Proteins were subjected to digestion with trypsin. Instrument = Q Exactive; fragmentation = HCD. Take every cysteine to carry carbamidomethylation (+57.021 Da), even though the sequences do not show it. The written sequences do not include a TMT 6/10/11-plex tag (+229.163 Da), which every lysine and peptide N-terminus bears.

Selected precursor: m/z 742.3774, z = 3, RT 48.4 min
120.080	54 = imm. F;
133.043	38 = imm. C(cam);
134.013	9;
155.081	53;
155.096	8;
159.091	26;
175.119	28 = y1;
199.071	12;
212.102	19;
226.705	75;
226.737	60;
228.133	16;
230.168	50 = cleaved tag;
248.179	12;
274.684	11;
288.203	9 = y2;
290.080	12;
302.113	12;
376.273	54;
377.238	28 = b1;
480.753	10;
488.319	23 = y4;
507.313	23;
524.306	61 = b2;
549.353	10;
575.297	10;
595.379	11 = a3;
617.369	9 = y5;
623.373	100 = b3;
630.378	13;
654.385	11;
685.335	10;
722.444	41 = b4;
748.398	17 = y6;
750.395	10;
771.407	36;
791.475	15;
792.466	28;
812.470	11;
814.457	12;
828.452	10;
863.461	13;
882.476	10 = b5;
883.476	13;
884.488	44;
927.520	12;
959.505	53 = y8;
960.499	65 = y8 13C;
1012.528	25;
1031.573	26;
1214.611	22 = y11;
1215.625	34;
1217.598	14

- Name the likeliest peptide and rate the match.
  #1 FFVVCEPGTPNMESLLR [99%]

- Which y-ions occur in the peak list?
  y1, y2, y4, y5, y6, y8 and y11.

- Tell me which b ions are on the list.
  b1, b2, b3, b4 and b5.

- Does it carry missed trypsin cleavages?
  No, none.